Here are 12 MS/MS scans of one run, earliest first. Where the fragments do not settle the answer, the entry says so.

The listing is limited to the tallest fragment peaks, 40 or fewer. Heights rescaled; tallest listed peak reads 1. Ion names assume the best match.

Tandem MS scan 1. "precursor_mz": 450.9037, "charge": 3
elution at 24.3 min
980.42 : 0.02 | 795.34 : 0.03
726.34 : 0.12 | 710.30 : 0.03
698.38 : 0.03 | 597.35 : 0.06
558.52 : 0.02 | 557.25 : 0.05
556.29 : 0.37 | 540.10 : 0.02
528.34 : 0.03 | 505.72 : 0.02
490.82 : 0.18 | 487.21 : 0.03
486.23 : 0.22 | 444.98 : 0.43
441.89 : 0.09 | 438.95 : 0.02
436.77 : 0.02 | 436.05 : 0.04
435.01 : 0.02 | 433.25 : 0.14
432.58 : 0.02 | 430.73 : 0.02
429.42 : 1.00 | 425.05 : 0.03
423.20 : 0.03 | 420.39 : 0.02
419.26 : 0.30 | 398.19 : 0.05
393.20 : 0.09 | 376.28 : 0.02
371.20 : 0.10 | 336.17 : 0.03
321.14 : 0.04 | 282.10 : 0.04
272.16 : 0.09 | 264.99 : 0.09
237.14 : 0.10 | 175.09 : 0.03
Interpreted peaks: y1 at 175.09; y2 at 272.16; y3 at 371.20; y4 at 486.23; y5 at 597.35; y6 at 698.38; y7 at 795.34; y7++ at 398.19; b1 at 393.20; b2 at 556.29; b5++ at 433.25; b6 at 980.42; b6++ at 490.82; a2 at 528.34; a4 at 726.34; prec-H2O+++ at 444.98; y4 isotope at 487.21; b2 isotope at 557.25
Match: (tmt)-YYPTE(-h2o)DVPR (confidence 0.55); or (tmt)-YYPT(-h2o)EDVPR (confidence 0.35)

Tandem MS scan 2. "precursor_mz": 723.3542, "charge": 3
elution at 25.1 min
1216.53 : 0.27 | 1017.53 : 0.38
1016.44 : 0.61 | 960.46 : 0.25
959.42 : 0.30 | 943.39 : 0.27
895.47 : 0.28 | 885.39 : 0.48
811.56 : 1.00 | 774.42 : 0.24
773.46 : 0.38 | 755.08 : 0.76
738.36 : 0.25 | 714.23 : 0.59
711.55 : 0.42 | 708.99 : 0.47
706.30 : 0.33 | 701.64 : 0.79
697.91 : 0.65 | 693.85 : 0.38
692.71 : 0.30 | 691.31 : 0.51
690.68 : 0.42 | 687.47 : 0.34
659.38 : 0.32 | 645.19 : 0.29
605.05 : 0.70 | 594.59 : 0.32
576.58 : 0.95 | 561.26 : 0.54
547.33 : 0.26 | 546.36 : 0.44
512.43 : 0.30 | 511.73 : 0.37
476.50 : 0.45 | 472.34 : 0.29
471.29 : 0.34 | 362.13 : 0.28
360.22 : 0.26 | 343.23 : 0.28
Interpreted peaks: y3 at 360.22; y5 at 546.36; y6 at 659.38; y7 at 773.46; y9 at 959.42; y10 at 1016.44; y12 at 1216.53; b4++ at 362.13; b5++ at 476.50; b6++ at 511.73; b7++ at 576.58; b8++ at 605.05; b10++ at 697.91; b11++ at 755.08; b12++ at 811.56; b14-H2O++ at 895.47; b1 or y3-NH3 at 343.23; y7 isotope at 774.42; y10 isotope at 1017.53
Match: (tmt)-LNHEC(nem)AEGGENLSVGQR as its M+1 isotope (confidence 0.98)

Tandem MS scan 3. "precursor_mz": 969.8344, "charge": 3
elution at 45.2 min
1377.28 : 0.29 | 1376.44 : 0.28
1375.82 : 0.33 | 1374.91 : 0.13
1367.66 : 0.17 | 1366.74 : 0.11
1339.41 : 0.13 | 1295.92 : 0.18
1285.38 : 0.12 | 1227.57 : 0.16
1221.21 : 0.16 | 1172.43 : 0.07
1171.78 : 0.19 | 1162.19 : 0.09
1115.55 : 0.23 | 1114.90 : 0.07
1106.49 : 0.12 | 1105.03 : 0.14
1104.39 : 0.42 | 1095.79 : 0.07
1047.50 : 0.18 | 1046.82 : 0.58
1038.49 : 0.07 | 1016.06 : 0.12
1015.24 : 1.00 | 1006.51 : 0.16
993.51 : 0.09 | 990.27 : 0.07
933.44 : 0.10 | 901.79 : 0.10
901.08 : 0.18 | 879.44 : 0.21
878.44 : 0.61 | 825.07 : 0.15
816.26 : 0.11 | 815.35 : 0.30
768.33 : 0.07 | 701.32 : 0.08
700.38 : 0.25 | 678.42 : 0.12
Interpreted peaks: y5 at 678.42; y7 at 878.44; y8 at 993.51; y9 at 1106.49; y11++ at 768.33; y12++ at 825.07; y14++ at 933.44; y15++ at 990.27; y16++ at 1046.82; y17++ at 1104.39; y19++ at 1227.57; y20++ at 1295.92; b4 at 700.38; b5 at 815.35; b12++ at 901.08; b14++ at 1015.24; b16++ at 1115.55; b17++ at 1171.78; b18++ at 1221.21; b19++ at 1285.38; b20++ at 1366.74; b4 isotope at 701.32; b5 isotope at 816.26; y7 isotope at 879.44
Match: (tmt)-SHMDDLNSENAK(tmt)LDAELVQYR as its M+1 isotope (confidence 0.98)

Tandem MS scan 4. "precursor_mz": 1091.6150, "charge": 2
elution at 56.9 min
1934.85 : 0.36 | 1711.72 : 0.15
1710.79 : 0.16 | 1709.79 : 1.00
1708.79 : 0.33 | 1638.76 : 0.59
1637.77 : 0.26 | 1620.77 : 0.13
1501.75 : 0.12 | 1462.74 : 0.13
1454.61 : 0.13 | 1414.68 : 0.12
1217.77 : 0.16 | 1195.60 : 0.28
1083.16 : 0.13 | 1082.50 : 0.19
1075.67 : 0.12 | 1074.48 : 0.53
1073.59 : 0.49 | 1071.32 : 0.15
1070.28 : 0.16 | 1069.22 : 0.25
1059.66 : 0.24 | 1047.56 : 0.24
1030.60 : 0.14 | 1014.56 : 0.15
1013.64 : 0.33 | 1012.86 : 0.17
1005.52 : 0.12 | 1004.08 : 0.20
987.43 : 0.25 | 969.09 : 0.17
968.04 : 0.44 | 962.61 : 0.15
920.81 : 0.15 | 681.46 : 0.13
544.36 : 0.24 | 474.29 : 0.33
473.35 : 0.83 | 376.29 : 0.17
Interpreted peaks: y1 at 376.29; y2 at 473.35; y3 at 544.36; y4 at 681.46; b12 at 1637.77; b13 at 1708.79; b12-NH3 at 1620.77; y2 isotope at 474.29
Match: (tmt)-C(nem)ILLSNLSNTSHAPK(tmt) as its M+1 isotope (confidence 0.75)

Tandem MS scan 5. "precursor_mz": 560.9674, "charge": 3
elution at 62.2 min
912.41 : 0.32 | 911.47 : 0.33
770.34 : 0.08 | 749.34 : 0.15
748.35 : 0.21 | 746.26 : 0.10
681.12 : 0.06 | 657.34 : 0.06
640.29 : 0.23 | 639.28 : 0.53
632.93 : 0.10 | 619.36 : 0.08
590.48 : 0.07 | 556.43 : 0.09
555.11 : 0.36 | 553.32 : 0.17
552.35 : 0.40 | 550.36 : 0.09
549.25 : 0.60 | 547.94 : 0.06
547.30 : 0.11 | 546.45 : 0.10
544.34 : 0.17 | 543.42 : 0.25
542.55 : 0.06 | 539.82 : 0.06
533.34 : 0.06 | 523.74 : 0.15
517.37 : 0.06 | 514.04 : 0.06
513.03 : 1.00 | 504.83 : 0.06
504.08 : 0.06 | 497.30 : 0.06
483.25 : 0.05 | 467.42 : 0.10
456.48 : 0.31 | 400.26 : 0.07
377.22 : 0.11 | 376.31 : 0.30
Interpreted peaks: y3 at 400.26; y4 at 483.25; y6 at 657.34; y7 at 770.34; y8++ at 467.42; b3 at 619.36; b4 at 748.35; b5 at 911.47; b6++ at 513.03; b7++ at 556.43; b7-H2O++ at 547.30; prec-H2O+++ at 555.11
Match: (tmt)-FLEEYLSST(-h2o)PQR (confidence 0.60); or (tmt)-FLEEYLSS(-h2o)TPQR (confidence 0.25); or (tmt)-FLEEYLS(-h2o)STPQR (confidence 0.05)

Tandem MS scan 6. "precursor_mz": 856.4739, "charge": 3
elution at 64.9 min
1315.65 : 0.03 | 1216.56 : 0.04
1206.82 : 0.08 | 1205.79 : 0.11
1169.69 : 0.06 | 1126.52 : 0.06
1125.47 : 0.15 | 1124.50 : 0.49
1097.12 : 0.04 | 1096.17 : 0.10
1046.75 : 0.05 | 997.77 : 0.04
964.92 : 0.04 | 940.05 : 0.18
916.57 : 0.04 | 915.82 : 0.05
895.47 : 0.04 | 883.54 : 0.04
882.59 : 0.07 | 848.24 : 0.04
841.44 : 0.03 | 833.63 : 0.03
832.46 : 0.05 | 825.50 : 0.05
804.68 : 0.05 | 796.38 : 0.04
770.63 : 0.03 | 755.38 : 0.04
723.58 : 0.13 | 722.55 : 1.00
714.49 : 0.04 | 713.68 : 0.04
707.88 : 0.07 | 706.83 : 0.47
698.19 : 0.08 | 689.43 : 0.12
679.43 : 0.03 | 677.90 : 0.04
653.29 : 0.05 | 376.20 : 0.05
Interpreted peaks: y1 at 376.20; y4 at 689.43; y9++ at 722.55; y15++ at 1096.17; b3 at 653.29; b4 at 796.38; b5 at 895.47; b7 at 1124.50; b10++ at 825.50; b11++ at 882.59; b12++ at 940.05; b7 isotope at 1125.47
Match: (tmt)-FFEE(me)VNDPAK(tmt)NDALEK(tmt) (confidence 0.80); or (tmt)-FFE(me)EVNDPAK(tmt)NDALEK(tmt) (confidence 0.10)

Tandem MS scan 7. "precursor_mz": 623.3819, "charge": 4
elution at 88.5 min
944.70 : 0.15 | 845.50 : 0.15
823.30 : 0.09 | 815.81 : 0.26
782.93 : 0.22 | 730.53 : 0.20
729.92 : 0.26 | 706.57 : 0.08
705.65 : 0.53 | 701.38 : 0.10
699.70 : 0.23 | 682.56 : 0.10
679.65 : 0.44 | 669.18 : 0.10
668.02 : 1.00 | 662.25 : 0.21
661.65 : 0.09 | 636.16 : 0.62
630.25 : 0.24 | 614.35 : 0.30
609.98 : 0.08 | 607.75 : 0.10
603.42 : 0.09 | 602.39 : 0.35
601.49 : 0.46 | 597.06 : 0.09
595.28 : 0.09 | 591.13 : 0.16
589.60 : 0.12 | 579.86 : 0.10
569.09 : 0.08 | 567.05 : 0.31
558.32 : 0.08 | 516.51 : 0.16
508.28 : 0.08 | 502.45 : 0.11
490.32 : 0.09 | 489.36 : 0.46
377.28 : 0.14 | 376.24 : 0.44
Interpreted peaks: y1 at 376.24; y2 at 489.36; y3 at 602.39; y7++ at 636.16; y8++ at 679.65; y9++ at 729.92; y10++ at 823.30; b7 at 845.50; b8++ at 516.51; b9++ at 567.05; b14++ at 944.70; b10-H2O++ at 601.49; b5 or y4 at 701.38; y1 isotope at 377.28; y2 isotope at 490.32; y3 isotope at 603.42
Match: (tmt)-LTGSLSGWTSPK(tmt)DVILK(tmt) as its M+1 isotope (confidence 0.99)

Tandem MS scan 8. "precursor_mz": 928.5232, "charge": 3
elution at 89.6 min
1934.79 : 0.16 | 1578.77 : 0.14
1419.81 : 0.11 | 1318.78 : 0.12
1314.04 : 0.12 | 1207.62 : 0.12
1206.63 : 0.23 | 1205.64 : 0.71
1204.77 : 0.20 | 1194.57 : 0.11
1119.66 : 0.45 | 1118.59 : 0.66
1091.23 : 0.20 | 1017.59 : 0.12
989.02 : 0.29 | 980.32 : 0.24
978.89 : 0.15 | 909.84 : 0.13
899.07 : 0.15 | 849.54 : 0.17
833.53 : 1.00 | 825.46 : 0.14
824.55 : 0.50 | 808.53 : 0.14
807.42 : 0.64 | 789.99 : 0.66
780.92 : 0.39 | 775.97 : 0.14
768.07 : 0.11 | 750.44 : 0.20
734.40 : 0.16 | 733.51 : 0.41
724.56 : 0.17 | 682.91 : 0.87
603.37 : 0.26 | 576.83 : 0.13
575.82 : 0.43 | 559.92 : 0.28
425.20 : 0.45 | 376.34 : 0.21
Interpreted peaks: y1 at 376.34; y3 at 603.37; y4 at 750.44; y5 at 807.42; y8 at 1118.59; y8++ at 559.92; y9 at 1205.64; y10 at 1318.78; y11 at 1419.81; y12++ at 768.07; b3 at 849.54; b3++ at 425.20; b6++ at 575.82; b8++ at 682.91; b9++ at 733.51; b10 at 1578.77; b10++ at 789.99; b11++ at 833.53; b14++ at 989.02; b16++ at 1091.23; b18++ at 1204.77; b9-H2O++ at 724.56; b10-H2O++ at 780.92; b11-H2O++ at 824.55; b15++ or b5-H2O at 1017.59; y5 isotope at 808.53; y8 isotope at 1119.66; y9 isotope at 1206.63
Match: (tmt)-K(tmt)FN(deam)GEDVDTISPTLGFNIK(tmt) (confidence 0.98)

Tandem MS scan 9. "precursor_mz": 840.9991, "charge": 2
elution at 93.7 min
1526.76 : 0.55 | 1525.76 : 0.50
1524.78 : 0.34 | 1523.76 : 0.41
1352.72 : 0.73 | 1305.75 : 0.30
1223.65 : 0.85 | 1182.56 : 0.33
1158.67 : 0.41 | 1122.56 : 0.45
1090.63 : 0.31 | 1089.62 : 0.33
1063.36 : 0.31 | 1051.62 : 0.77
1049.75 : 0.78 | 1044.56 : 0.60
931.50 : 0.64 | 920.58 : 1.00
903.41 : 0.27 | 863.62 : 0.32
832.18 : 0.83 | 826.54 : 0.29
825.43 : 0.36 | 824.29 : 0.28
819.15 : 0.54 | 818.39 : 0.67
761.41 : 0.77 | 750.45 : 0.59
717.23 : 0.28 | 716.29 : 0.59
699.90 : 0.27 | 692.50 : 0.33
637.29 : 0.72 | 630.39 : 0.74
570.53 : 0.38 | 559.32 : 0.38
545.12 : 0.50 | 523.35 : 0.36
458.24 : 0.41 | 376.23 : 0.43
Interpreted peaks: y1 at 376.23; y2 at 523.35; y3 at 637.29; y4 at 750.45; y5 at 863.62; y6 at 920.58; y7 at 1051.62; y8 at 1122.56; y9 at 1223.65; y10 at 1352.72; b2 at 458.24; b3 at 559.32; b4 at 630.39; b5 at 761.41; b6 at 818.39; b7 at 931.50; b8 at 1044.56; b9 at 1158.67; b10 at 1305.75; a7 or y6-NH3 at 903.41; prec-H2O++ at 832.18
Match: (tmt)-VETAMGLLNFK(tmt) (confidence 0.99)

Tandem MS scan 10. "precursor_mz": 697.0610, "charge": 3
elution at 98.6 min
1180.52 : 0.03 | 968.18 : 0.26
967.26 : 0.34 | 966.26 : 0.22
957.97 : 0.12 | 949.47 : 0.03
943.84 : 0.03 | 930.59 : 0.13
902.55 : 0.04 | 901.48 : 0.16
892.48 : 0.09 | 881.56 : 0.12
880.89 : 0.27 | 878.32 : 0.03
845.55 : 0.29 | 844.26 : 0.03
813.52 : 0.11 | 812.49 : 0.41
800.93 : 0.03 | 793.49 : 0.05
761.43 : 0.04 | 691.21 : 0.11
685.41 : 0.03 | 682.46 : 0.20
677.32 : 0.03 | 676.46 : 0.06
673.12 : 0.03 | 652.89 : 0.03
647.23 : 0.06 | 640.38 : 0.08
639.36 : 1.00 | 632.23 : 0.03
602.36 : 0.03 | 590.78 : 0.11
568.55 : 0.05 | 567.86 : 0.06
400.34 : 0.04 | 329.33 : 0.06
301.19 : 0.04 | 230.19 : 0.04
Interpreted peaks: y5 at 602.36; y7 at 812.49; y8 at 949.47; y14++ at 761.43; y16++ at 845.55; y17++ at 880.89; b1 at 329.33; b2 at 400.34; b4 at 568.55; b7 at 793.49; b8 at 892.48; b11++ at 639.36; b14++ at 800.93; b16++ at 901.48; b17++ at 957.97; y6-NH3 at 682.46; a1 at 301.19; y10-H2O++ or y10-NH3++ at 590.78; prec-H2O+++ at 691.21; y7 isotope at 813.52
Match: (tmt)-VAPAPAGVFTDIPISNIR plus a sodium ion in place of a proton (+21.982 Da), site not determined (confidence 0.90)

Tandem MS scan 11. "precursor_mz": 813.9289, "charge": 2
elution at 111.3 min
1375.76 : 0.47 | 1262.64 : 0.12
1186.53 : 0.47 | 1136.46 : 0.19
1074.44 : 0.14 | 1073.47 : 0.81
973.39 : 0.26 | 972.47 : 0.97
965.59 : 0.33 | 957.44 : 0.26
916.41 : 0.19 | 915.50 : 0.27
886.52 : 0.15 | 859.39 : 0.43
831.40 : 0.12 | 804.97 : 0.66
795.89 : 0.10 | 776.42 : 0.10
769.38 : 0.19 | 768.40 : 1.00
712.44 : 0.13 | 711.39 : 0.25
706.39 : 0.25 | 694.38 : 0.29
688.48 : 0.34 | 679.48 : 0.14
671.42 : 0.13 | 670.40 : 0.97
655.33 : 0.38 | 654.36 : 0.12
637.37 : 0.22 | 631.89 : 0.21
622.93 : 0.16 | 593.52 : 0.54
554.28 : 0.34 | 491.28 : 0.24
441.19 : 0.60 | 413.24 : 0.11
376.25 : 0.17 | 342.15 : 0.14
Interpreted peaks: y1 at 376.25; y2 at 491.28; y3 at 654.36; y4 at 711.39; y5 at 768.40; y6 at 915.50; y7 at 972.47; y8 at 1073.47; y9 at 1186.53; b2 at 342.15; b3 at 441.19; b4 at 554.28; b5 at 655.33; b7 at 859.39; b10 at 1136.46; a3 at 413.24; a7 at 831.40; b5-H2O or y3-NH3 at 637.37; b6-H2O or y4-NH3 at 694.38; prec-H2O++ at 804.97; y5 isotope at 769.38; y8 isotope at 1074.44
Match: C(nem)LVLTGFGGYDK(tmt) (confidence 0.99)

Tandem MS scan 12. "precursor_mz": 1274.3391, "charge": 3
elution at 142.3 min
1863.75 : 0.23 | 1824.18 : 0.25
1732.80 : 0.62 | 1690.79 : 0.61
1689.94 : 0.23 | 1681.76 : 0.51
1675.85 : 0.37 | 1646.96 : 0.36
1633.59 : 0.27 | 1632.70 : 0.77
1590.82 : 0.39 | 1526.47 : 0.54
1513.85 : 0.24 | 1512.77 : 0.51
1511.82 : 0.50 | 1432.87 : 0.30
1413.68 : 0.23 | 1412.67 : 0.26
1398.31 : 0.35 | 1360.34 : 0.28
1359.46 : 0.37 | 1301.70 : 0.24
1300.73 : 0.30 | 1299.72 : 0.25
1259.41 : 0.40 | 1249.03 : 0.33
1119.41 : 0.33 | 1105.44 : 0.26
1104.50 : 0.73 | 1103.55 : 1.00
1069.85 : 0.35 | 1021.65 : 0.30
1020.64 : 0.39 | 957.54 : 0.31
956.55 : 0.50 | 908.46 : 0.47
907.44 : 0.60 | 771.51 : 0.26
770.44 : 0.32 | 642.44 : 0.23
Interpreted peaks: y6 at 642.44; y7 at 770.44; y8 at 907.44; y9 at 1020.64; y13 at 1432.87; y16 at 1689.94; y20++ at 1069.85; y26++ at 1359.46; y32++ at 1675.85; y33++ at 1732.80; b7 at 956.55; b8 at 1103.55; b10 at 1299.72; b11 at 1412.67; b12 at 1511.82; b27++ at 1526.47; b29++ at 1646.96; b30++ at 1690.79; b33++ at 1824.18; y12-H2O at 1300.73; y31++ or y15 at 1632.70; b7 isotope at 957.54; y9 isotope at 1021.65; b8 isotope at 1104.50; b11 isotope at 1413.68; b12 isotope at 1512.77
Match: (tmt)-QLSPTEAFPVLVGDMDN(deam)SGSLNAQVIHQLSPGLR (confidence 0.40); or (tmt)-QLSPTEAFPVLVGDMDNSGSLN(deam)AQVIHQLSPGLR (confidence 0.20); or (tmt)-QLSPTEAFPVLVGDMDNSGSLNAQVIHQLSPGLR as its M+1 isotope (confidence 0.15); or (tmt)-Q(deam)LSPTEAFPVLVGDMDNSGSLNAQVIHQLSPGLR (confidence 0.05)

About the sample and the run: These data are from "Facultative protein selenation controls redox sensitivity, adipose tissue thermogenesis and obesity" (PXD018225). The sample was obtained from Mus musculus. The study developed a mass spectrometric method to detect selenium incorporated into proteins in place of sulfur, focusing on thermogenic adipose tissue in mice. It examined facultative selenocysteine incorporation at cysteine sites such as UCP1 C253 and the effect of dietary selenium supplementation. The digesting enzyme was trypsin. The fragmentation method was CID, and the measurements were made on LTQ Orbitrap Velos. The fragment scans are low resolution (about ±0.5 m/z).